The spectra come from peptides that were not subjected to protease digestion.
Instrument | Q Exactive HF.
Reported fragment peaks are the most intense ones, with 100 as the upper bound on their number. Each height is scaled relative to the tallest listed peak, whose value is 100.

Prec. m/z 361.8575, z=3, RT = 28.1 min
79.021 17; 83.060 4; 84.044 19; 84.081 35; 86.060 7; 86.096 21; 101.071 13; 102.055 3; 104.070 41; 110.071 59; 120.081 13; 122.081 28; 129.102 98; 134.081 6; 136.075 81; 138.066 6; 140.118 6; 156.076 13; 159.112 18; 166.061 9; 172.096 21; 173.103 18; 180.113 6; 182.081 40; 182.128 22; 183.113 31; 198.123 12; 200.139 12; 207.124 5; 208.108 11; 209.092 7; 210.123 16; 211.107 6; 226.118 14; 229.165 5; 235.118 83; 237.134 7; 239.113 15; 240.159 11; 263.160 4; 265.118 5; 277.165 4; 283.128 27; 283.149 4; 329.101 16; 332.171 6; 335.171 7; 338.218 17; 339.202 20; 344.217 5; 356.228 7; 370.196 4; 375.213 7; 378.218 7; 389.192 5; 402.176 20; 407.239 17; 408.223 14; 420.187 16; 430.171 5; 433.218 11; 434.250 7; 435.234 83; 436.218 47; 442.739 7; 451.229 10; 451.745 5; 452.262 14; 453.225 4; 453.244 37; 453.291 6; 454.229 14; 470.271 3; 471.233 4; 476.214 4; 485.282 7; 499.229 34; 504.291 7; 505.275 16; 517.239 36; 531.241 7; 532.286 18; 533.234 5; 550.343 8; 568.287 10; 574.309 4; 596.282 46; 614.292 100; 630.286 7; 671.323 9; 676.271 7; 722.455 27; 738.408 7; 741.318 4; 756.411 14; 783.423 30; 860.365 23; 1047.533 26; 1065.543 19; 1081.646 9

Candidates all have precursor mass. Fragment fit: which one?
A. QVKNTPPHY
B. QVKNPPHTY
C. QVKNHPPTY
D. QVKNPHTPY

(B)
Number of matched b and y ions: 5 for A, 8 for B, 6 for C and 6 for D.

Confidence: 0.99
Marked peaks:
* 84.044 = immonium Q-NH3
* 84.081 = immonium K-NH3
* 101.071 = a1
* 110.071 = immonium H
* 136.075 = immonium Y
* 182.081 = y1
* 200.139 = a2
* 210.123 = b2-H2O
* 211.107 = b2-NH3
* 265.118 = y2-H2O
* 283.128 = y2
* 332.171 = internal PPH
* 338.218 = b3-H2O
* 339.202 = b3-NH3
* 356.228 = b3
* 402.176 = y3-H2O
* 420.187 = y3
* 433.218 = internal PPHT
* 442.739 = b8-H2O^2
* 451.745 = b8^2
* 452.262 = b4-H2O
* 453.244 = b4-NH3
* 470.271 = b4
* 499.229 = y4-H2O
* 517.239 = y4
* 596.282 = y5-H2O
* 614.292 = y5
* 783.423 = b7-H2O